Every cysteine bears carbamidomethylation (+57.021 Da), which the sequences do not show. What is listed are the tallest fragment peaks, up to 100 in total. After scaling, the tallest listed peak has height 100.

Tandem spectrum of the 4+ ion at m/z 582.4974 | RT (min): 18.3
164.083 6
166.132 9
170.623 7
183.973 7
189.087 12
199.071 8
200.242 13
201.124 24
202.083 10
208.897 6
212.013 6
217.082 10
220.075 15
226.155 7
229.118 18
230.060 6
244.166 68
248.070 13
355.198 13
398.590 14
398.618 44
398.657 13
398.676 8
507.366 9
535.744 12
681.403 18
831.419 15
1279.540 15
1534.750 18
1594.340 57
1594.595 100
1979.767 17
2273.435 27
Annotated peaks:
- y2 +PK, 244.166
- y7, 831.419
- y11, 1279.540
- b2 +CS, 248.070
- y2-H2O, 226.155
- y3-H2O, 355.198
- b2-H2O, 230.060
- a2, 220.075
Hits: {"CSESNYAVHSNSCSNKEEPK": "toss-up, 60%", "another sequence or form": "toss-up, 40%"}

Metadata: Biological source: Schistosoma mansoni. Sample details: material: esophageal fragment; time: adult, 45 days after mouse infection. Digestion protease: trypsin.